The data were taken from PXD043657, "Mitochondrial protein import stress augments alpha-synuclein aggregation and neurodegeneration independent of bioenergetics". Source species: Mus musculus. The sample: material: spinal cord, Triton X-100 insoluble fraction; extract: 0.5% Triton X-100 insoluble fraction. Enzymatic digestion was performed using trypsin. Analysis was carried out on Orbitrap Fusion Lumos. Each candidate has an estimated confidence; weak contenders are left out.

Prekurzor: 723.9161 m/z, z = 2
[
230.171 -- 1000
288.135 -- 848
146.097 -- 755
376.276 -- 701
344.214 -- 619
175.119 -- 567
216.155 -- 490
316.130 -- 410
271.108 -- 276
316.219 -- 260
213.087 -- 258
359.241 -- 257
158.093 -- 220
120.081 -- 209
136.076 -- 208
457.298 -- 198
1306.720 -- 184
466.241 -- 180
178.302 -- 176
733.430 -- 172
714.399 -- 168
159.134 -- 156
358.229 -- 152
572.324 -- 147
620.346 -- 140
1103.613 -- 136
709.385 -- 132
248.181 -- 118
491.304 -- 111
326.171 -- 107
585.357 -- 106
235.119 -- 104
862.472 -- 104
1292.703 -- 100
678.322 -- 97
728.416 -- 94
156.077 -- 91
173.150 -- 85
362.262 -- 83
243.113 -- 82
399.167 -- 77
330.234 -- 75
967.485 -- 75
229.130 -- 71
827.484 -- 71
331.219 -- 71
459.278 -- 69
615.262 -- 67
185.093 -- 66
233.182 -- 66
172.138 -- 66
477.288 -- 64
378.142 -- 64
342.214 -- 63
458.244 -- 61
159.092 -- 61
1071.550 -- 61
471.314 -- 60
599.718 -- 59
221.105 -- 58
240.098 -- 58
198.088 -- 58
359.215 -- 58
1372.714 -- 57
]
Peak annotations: y1 +K(tmt) 376.276; y2 +D 491.304; y3 +E 620.346; y4 +L 733.430; y5 +E 862.472; b2 +(tmt)-IN 457.298; b3 +Q 585.357; b4 +E 714.399; b5 +L 827.484; b7 +ED 1071.550; intact tag 230.171
What it could be:
1. (tmt)-INQELEDK(tmt) [0.65]
2. (tmt)-NIQELEDK(tmt) [0.30]
Observed mass: 1445.818 Da